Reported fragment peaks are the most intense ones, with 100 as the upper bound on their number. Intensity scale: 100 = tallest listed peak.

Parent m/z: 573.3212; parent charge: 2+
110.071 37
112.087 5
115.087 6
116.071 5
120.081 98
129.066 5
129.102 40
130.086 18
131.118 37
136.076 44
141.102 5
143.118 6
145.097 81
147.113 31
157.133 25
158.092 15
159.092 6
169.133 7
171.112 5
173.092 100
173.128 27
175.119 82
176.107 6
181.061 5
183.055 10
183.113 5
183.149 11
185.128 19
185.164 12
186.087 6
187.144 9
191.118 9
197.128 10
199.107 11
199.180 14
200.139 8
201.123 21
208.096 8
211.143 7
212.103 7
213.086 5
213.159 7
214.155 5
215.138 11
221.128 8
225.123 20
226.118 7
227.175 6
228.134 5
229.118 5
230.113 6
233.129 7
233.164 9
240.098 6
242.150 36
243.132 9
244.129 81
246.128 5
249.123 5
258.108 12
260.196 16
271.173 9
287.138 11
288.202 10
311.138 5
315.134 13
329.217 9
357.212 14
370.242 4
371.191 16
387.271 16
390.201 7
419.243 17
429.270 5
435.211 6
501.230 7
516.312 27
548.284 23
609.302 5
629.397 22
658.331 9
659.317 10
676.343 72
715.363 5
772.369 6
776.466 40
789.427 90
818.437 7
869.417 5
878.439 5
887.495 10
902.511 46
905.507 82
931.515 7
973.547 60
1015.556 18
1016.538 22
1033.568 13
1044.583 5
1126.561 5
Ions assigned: 175.119 (y1), 288.202 (y2), 419.243 (y3), 548.284 (y4), 676.343 (y5), 789.427 (y6), 902.511 (y7), 973.547 (y8), 1044.583 (y9), 173.092 (b2), 244.129 (b3), 357.212 (b4), 158.092 (y1-NH3), 271.173 (y2-NH3), 658.331 (y5-H2O), 659.317 (y5-NH3), 226.118 (b3-H2O), 145.097 (a2), 329.217 (a4), 371.191 (IQE internal), 112.087 (R-NH3 immonium)
Candidate: TAALIQEMLR 0.99
Mods: none
Chemical formula: C49H88N14O15S
Calculated monoisotopic mass: 1144.6274 Da
Cleavages seen: 9 of 9
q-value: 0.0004
Protein: U3 small nucleolar RNA-associated protein 15 homolog (LOC118274166, A0A2H1WFH4)
Protein positions: 398-407
Taxon: Spodoptera frugiperda
Residues the ladder does not order: none

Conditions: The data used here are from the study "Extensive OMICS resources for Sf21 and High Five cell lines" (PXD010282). Species listed for the study: Spodoptera frugiperda and Trichoplusia ni. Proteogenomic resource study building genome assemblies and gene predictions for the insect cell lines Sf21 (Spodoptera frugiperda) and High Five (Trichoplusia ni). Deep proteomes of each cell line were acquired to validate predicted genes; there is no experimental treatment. Sample details: strain: Sf21; material: cells; extract: tryptic peptides, high pH reversed-phase prefractionated; method: MaxQuant Andromeda peak list, HCD FTMS. Protease for the digest: trypsin. These are deconvoluted peaks, so an ion of higher charge, the precursor included, can appear at its 1+ m/z.